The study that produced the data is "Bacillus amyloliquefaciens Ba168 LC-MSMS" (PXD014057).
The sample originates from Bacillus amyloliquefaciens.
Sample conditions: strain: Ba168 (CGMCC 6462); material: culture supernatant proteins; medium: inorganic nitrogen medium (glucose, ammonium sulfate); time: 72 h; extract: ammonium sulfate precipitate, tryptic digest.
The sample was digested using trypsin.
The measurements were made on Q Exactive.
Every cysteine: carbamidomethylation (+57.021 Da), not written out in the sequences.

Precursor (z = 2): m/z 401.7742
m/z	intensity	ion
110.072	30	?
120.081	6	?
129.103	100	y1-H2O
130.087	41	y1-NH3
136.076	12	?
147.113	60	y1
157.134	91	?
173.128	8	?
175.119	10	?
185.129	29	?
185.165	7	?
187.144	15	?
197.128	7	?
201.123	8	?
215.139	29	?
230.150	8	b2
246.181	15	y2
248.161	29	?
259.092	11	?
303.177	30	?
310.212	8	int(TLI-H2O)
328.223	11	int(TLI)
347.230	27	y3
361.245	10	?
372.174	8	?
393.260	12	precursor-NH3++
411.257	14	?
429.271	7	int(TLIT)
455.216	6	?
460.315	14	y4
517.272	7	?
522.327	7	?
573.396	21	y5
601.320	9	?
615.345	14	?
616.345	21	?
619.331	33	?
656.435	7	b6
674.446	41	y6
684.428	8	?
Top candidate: KTLITVK (confidence 0.99)
Modifications: none
Formula: C37H71N9O10
Calculated monoisotopic mass: 801.5324 Da
Intensity explained: 45%
Observed mass: 801.534 Da
Residues the ladder does not order: none